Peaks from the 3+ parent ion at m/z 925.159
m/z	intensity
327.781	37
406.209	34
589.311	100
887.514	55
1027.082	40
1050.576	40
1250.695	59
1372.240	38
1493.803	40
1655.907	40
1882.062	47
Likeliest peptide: SDVWSFGILLYEIVTYGKIPYPGR
Posterior probability: 0.90
Theoretical neutral mass: 2772.4527 Da | Bond coverage: 5 of 23 | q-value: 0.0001 | Protein: Tyrosine-protein kinase Lyn (Lyn, P25911) | Location: 424-447 | Species: Mus musculus | Stretches of unproven order: S1-I8, L9-I13, V14-T15, G17-I19, P20-R24
Peaks accounted for:
589.31: y5
887.51: y8
1050.58: y9
1250.70: y11
1882.06: y16

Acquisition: Sample origin: Mus musculus. Digestion protease: trypsin. The measurements used Orbitrap Exploris 480 as the mass spectrometer and HCD for fragmentation.